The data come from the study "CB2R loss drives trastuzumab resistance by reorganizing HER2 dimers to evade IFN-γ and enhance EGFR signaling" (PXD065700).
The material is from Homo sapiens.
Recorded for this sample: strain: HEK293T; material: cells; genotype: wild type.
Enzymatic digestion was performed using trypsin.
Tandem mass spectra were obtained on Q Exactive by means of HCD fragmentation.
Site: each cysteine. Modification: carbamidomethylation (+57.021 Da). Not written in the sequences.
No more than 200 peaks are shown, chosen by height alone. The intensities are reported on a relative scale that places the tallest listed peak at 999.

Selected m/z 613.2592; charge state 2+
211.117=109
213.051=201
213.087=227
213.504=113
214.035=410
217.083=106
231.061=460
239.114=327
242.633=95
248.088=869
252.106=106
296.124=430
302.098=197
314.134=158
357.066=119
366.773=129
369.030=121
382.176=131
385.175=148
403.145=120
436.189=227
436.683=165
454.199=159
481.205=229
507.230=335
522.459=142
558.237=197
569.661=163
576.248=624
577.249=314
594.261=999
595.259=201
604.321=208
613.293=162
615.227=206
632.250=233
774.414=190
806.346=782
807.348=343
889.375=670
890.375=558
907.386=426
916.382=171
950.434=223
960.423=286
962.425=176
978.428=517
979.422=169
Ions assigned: 248.088: y2; 632.250: y6; 239.114: b2; 507.230: b5; 594.261: b6; 806.346: b8; 907.386: b9; 454.199: b9++; 978.428: b10; 231.061: y2-NH3; 302.098: y3-NH3; 403.145: y4-NH3; 615.227: y6-NH3; 576.248: b6-H2O; 889.375: b9-H2O; 960.423: b10-H2O; 481.205: b10-NH3++; 211.117: a2; 950.434: a10; 213.087: PD internal; 217.083: DT internal; 296.124: PDT-H2O internal; 314.134: PDT internal; 577.249: b6-H2O iso1; 595.259: b6 iso1; 807.348: b8 iso1; 890.375: b9-H2O iso1
Leading candidate: HTGPNSPDTAND
Confidence: 0.99
Alternatives: none close
Formula: C48H72N16O22 | Theoretical neutral mass: 1224.5007 Da | Bond coverage: 6 of 11 | Measured neutral mass: 1224.504 Da | Order not fixed by the main ion series: H1-T2, G3-N5, P7-D8, N11-D12